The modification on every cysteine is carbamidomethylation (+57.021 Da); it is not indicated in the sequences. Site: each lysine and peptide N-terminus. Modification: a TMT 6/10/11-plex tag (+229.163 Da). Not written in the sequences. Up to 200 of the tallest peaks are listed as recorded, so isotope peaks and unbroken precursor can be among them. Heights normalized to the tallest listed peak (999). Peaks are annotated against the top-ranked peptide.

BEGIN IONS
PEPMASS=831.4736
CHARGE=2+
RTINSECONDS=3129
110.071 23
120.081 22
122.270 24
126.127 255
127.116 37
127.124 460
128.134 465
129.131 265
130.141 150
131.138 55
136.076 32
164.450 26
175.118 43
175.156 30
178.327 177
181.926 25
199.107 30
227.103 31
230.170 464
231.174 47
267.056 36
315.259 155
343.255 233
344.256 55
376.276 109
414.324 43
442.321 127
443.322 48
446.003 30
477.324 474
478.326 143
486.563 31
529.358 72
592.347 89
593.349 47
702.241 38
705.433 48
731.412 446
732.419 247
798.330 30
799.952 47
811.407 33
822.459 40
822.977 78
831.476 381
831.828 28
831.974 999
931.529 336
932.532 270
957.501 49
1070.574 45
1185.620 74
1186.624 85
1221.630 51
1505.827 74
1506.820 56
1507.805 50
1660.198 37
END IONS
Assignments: 376.276 (y1 +K); 477.324 (y2 +T); 592.347 (y3 +N[Deamidated]); 705.433 (y4 +I); 931.529 (y6 +PE); 343.255 (b1 +L); 442.321 (b2 +V); 529.358 (b3 +S); 731.412 (b5 +SD); 957.501 (b7 +PE); 1185.620 (b9 +IN[Deamidated]); 315.259 (a1); 414.324 (a2); 822.459 (prec-H2O²⁺); 831.476 (prec²⁺); 199.107 (int. PE-CO); 227.103 (int. PE); 230.170 (tag ion); 126.127 (tag reporter); 127.124 (tag reporter); 128.134 (tag reporter); 129.131 (tag reporter); 130.141 (tag reporter); 131.138 (tag reporter); 231.174 (tag ion+i); 344.256 (b1+i); 443.322 (b2+i); 478.326 (y2+i); 593.349 (y3+i); 732.419 (b5+i); 932.532 (y6+i); 1186.624 (b9+i)
Sequence: LVSSDPEIN[Deamidated]TK, secure, 99%
Modified residues: deamidation on N9 | Formula: C67[13C]8H126N14[15N]2O25 | Monoisotopic mass: 1660.9289 Da | Error: +2.2 ppm | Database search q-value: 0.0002 | Protein: Nuclear migration protein nudC (NUDC, Q9Y266) | Position in protein: 257-267 | Protein's organism: Homo sapiens | Order taken from the database: S4-D5, P6-E7

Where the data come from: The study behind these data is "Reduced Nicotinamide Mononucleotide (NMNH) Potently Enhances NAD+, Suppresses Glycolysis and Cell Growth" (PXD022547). The analysed material came from Homo sapiens. Experimental condition: material: cultured cells. The digest was prepared with trypsin. Spectra were recorded on Orbitrap Fusion Lumos using HCD fragmentation.